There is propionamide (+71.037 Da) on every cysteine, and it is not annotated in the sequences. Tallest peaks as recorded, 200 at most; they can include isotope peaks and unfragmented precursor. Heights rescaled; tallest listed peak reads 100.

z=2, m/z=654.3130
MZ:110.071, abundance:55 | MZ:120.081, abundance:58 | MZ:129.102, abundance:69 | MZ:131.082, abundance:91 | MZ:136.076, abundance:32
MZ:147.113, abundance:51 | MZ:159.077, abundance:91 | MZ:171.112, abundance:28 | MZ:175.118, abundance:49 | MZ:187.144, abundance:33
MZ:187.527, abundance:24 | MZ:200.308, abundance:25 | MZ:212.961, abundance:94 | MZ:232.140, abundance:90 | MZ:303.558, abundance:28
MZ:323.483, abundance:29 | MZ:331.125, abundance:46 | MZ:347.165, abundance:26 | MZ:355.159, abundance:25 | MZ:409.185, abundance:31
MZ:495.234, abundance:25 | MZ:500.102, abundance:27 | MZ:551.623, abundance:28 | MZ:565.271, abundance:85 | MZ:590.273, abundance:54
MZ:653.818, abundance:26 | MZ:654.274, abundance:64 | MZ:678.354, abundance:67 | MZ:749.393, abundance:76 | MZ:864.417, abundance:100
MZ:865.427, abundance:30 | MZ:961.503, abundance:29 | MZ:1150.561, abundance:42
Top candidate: SAGDLDALAFDGR
Confidence: high
PTMs: none | Elemental formula: C55H86N16O21 | Calculated monoisotopic mass: 1306.6153 Da | Precursor mass error: -3.0 ppm | Share of listed intensity explained: 50% | Organism: Bos taurus | Neutral mass: 1306.611 Da | Order taken from the database: S1-A2, G3-D4, A9-F10
Assignments: 175.12 is y1, 232.14 is y2, 347.17 is y3, 565.27 is y5, 678.35 is y6, 749.39 is y7, 864.42 is y8, 159.08 is b2, 331.13 is b4, 131.08 is a2, 120.08 is immonium F, 865.43 is y8+i

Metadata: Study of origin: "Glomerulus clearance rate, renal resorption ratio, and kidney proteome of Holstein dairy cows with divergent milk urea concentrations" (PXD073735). Biological source: Bos taurus. Sample details: strain: German Holstein; material: kidney cortex and medulla; medium: total mixed ration, 15% crude protein. The protease here was trypsin. Data were collected on Q Exactive HF.